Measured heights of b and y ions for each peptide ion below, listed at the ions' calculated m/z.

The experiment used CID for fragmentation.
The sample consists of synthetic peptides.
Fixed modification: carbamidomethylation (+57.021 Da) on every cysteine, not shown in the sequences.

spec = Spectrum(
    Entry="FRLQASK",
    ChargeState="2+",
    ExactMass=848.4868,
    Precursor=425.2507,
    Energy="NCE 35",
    mz_array=np.array([703.39, 702.43, 616.36, 546.32, 545.32, 433.24, 417.26, 352.20, 351.72, 308.68, 305.18, 304.18, 234.14, 217.12, 147.11]),
    intensity_array=np.array([100.0, 4.3, 65.2, 31.5, 33.7, 2.2, 94.6, 3.3, 10.9, 1.1, 18.5, 12.0, 22.8, 5.4, 22.8]),
    label=["b(6)", "y(6)", "b(5)", "y(5)", "b(4)", "y(4)", "b(3)", "b(6)^2", "y(6)^2", "b(5)^2", "y(3)", "b(2)", "y(2)", "y(4)^2", "y(1)"]
)

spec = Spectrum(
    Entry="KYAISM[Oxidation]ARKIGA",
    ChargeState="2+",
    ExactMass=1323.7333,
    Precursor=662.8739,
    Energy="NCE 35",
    mz_array=np.array([1065.59, 962.55, 937.49, 849.46, 781.39, 762.43, 710.35, 618.35, 615.39, 598.83, 589.84, 563.32, 544.36, 533.30, 517.29, 481.78, 476.29, 425.23, 388.26, 363.20, 355.68, 260.16]),
    intensity_array=np.array([3.0, 25.0, 6.0, 44.0, 1.0, 8.0, 2.0, 35.0, 16.0, 12.0, 100.0, 83.0, 11.0, 17.0, 1.0, 6.0, 14.0, 1.0, 5.0, 15.0, 1.0, 2.0]),
    label=["b(9)", "y(9)", "b(8)", "y(8)", "b(7)", "y(7)", "b(6)", "b(11)^2", "y(6)", "y(11)^2", "b(10)^2", "b(5)", "y(5)", "b(9)^2", "y(10)^2", "y(9)^2", "b(4)", "y(8)^2", "y(4)", "b(3)", "b(6)^2", "y(3)"]
)

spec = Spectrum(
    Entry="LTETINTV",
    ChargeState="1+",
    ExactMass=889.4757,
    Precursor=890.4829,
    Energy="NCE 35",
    mz_array=np.array([777.40, 773.40, 676.35, 672.36, 558.31, 547.31, 446.26, 445.23, 344.18, 333.18]),
    intensity_array=np.array([1.4, 100.0, 14.3, 52.9, 82.9, 18.6, 5.7, 22.9, 4.3, 4.3]),
    label=["y(7)", "b(7)", "y(6)", "b(6)", "b(5)", "y(5)", "y(4)", "b(4)", "b(3)", "y(3)"]
)

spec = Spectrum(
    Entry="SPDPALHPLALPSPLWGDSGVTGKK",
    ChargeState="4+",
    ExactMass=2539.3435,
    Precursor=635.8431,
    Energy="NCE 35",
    mz_array=np.array([1112.61, 1034.53, 980.54, 932.98, 928.49, 912.01, 863.48, 848.45, 818.44, 815.40, 806.94, 791.43, 786.09, 771.42, 753.92, 747.75, 718.35, 714.88, 697.38, 676.40, 654.03, 648.85, 622.84, 608.34, 581.29, 556.81, 517.77, 500.27, 476.92, 464.75, 338.70, 300.12]),
    intensity_array=np.array([2.0, 4.0, 2.0, 1.0, 1.0, 12.0, 2.0, 8.0, 2.0, 1.0, 9.0, 2.0, 37.0, 3.0, 6.0, 100.0, 4.0, 18.0, 2.0, 2.0, 1.0, 3.0, 5.0, 23.0, 3.0, 3.0, 3.0, 1.0, 2.0, 2.0, 2.0, 5.0]),
    label=["b(11)", "y(10)", "y(19)^2", "b(18)^2", "b(9)", "y(18)^2", "y(17)^2", "y(9)", "y(24)^3", "b(8)", "y(16)^2", "y(8)", "y(23)^3", "y(15)^2", "b(15)^2", "y(22)^3", "b(7)", "y(14)^2", "b(14)^2", "y(7)", "y(19)^3", "b(13)^2", "y(12)^2", "y(18)^3", "b(6)", "b(11)^2", "y(10)^2", "b(10)^2", "y(14)^3", "b(9)^2", "y(7)^2", "b(3)"]
)

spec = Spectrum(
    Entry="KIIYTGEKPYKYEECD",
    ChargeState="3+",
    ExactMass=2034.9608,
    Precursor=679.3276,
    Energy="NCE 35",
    mz_array=np.array([1231.53, 1103.44, 1006.38, 954.44, 951.97, 933.54, 897.90, 871.95, 843.32, 841.36, 807.43, 805.45, 759.82, 742.91, 715.22, 709.30, 661.38, 619.38, 616.27, 597.33, 552.16, 518.33, 515.80, 503.69, 467.27, 423.12, 403.23, 355.27, 338.71, 294.08, 242.19]),
    intensity_array=np.array([2.0, 21.0, 2.0, 100.0, 12.0, 10.0, 96.0, 11.0, 7.0, 25.0, 11.0, 12.0, 8.0, 5.0, 2.0, 5.0, 42.0, 8.0, 5.0, 5.0, 16.0, 5.0, 10.0, 3.0, 3.0, 4.0, 1.0, 4.0, 2.0, 6.0, 2.0]),
    label=["y(9)", "y(8)", "y(7)", "y(15)^2", "b(15)^2", "b(8)", "y(14)^2", "b(14)^2", "y(6)", "y(13)^2", "b(13)^2", "b(7)", "y(12)^2", "b(12)^2", "y(5)", "y(11)^2", "b(11)^2", "b(5)", "y(9)^2", "b(10)^2", "y(4)", "b(4)", "b(9)^2", "y(7)^2", "b(8)^2", "y(3)", "b(7)^2", "b(3)", "b(6)^2", "y(2)", "b(2)"]
)